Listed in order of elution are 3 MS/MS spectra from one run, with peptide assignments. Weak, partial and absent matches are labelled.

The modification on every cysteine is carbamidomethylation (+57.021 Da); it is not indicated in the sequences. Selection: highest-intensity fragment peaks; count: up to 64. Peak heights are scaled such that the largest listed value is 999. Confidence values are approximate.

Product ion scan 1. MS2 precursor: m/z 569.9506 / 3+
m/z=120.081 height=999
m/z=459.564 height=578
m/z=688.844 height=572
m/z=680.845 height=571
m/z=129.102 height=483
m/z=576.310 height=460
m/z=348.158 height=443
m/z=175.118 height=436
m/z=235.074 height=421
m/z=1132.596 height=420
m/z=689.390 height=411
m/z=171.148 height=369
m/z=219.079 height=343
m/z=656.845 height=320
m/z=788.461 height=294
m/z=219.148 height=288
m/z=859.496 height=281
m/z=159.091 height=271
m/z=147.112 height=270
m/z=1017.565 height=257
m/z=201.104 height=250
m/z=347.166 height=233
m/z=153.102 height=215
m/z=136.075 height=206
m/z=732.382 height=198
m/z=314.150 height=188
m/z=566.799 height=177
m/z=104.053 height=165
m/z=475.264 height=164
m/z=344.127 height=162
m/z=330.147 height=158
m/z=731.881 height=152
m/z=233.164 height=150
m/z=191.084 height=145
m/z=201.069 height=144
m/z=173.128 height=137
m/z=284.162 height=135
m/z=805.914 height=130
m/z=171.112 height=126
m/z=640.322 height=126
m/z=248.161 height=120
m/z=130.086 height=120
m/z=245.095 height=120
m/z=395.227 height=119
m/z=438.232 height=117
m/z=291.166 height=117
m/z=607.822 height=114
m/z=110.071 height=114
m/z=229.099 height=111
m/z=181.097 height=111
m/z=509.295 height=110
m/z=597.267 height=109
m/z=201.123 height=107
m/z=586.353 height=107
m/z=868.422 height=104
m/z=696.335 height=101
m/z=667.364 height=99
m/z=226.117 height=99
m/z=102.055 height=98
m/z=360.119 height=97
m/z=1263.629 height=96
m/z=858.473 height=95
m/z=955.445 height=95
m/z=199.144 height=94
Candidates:
1) M[+15.9949]SIPMDGTAVITKGDR	70%
2) MSIPM[+15.9949]DGTAVITKGDR	25%
These differ only in where the modification sits.
Protein: Calicin (CCIN, Q13939)
Measured neutral mass: 1706.830 Da
Peak assignments, assuming the first: {"M immonium": 104.05, "y1+": 175.12, "b2+": 235.07, "b3-CH4SO+": 284.16, "b3-H2O+": 330.15, "int(PMD)": 344.13, "y3+": 347.17, "b3+": 348.16, "y4+": 475.26, "y11++": 566.80, "y5+": 576.31, "y13++": 680.85, "y6+": 689.39, "y7+": 788.46, "y8+": 859.50, "y10+": 1017.57, "y11+": 1132.60, "y12+": 1263.63}

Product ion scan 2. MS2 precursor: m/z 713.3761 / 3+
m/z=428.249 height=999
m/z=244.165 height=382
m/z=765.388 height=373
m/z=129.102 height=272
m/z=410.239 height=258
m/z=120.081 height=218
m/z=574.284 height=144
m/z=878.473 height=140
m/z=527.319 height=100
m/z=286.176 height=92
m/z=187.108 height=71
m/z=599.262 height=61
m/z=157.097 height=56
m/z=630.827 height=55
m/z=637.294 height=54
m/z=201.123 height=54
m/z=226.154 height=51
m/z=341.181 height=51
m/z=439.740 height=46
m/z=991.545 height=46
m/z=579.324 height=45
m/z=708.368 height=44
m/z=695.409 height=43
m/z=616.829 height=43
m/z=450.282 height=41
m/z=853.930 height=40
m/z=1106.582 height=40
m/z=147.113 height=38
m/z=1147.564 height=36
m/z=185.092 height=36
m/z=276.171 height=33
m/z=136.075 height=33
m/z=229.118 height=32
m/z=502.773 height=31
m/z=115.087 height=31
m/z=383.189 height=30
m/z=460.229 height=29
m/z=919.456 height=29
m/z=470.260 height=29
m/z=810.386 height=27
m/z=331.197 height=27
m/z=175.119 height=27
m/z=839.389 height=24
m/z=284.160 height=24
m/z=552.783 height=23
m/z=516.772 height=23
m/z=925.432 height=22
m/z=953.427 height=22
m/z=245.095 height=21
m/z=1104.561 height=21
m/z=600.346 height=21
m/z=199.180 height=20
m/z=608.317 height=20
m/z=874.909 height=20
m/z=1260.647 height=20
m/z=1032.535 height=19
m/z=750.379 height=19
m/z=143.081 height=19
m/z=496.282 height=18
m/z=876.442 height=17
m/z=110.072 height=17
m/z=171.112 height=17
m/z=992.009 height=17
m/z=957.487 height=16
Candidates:
1) GVFKKEDDIDLLGEEFRK	99%
Theoretical neutral mass: 2137.1055 Da
Protein: Meiosis-specific nuclear structural protein 1 (MNS1, Q8NEH6)
Measured neutral mass: 2137.106 Da
Residues the ladder does not order: G1-V2, F3-K4, K5-D8, F16-R17
Peak assignments: {"F immonium": 120.08, "a2+": 129.10, "y1+": 147.11, "b2+": 157.10, "a3+": 276.17, "y7++": 439.74, "y3+": 450.28, "b8++": 460.23, "y8++": 496.28, "b9++": 516.77, "b10++": 574.28, "y4+": 579.32, "b11++": 630.83, "y5+": 708.37, "y6+": 765.39, "y14++": 853.93, "y7+": 878.47, "b8+": 919.46, "b9+": 1032.54, "y9+": 1106.58, "b10+": 1147.56, "b11+": 1260.65}

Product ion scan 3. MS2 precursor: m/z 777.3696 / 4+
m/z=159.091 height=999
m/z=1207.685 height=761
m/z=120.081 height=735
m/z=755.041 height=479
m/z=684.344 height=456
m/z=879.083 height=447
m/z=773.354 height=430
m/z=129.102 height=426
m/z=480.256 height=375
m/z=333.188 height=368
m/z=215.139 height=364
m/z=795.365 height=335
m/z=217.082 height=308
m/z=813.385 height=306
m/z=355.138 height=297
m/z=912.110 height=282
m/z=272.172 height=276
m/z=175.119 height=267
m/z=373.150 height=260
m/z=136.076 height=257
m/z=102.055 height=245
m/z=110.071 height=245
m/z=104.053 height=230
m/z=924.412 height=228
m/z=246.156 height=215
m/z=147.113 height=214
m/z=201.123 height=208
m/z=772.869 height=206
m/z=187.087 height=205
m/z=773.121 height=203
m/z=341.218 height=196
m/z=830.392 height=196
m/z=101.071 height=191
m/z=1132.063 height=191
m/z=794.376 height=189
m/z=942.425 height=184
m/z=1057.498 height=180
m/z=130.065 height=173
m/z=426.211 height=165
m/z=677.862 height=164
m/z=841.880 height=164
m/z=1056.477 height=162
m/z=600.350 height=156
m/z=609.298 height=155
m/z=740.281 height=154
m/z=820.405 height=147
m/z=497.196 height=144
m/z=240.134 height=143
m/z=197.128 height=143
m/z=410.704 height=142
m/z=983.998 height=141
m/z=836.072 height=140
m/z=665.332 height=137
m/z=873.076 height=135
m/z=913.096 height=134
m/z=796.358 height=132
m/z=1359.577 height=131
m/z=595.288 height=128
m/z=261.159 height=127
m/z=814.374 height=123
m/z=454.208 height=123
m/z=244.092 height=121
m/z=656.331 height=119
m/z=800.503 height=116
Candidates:
1) EGWVEQDPKEILHSVYECIEKTCEK	90%
Theoretical neutral mass: 3105.4423 Da
Measured neutral mass: 3105.449 Da
Residues the ladder does not order: E1-W3, Q6-D7, P8-L12, S14-V15, Y16-I19, K21-E24
Peak assignments: {"Q immonium": 101.07, "a1+": 102.06, "H immonium": 110.07, "y1-H2O+": 129.10, "Y immonium": 136.08, "y1+": 147.11, "W immonium": 159.09, "b3-H2O+": 355.14, "b3+": 373.15, "b4-H2O+": 454.21, "y5+": 665.33, "y18+++": 755.04, "parent-H2O++++": 772.87, "parent-NH3++++": 773.12, "y12++": 773.35, "y6+": 794.38, "y20+++": 836.07, "y13++": 841.88, "y21+++": 879.08, "y22+++": 912.11, "y18++": 1132.06, "y10+": 1359.58}

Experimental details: The sample was obtained from Homo sapiens. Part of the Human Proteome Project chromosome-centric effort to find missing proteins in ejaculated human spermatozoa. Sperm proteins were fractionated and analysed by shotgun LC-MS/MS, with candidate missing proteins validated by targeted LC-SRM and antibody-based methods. The digest was prepared with trypsin. Fragmentation was carried out by HCD.